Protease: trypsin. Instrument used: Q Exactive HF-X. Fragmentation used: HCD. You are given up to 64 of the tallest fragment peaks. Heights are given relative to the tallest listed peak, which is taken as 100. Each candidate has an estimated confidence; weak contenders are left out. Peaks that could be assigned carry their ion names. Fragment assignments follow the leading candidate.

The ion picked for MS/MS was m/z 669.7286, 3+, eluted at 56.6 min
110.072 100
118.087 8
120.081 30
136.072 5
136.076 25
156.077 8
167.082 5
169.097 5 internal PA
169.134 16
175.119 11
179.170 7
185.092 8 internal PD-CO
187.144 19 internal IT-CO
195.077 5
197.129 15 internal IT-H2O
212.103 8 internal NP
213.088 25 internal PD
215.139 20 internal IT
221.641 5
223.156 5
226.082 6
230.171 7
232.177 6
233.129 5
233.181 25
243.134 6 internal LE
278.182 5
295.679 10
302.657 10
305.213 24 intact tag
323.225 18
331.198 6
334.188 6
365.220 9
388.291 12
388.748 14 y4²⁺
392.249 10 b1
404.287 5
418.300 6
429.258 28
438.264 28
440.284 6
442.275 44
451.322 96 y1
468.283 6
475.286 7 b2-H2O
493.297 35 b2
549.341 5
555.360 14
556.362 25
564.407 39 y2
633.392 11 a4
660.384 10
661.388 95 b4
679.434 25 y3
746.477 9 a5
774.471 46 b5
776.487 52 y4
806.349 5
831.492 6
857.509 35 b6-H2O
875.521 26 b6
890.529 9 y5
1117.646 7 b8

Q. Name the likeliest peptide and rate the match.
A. [TMTpro]-STPAITLENPDIK[TMTpro]
Match probability: 99%

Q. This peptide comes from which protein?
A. NADH-cytochrome b5 reductase 3 (Cyb5r3, Q9DCN2), residues 30 to 42.

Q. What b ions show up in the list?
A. b1, b2, b4, b5, b6 and b8.

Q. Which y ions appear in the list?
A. y1, y2, y3, y4 and y5.

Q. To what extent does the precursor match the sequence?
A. We calculate m/z 669.7254, so the error is +4.7 ppm.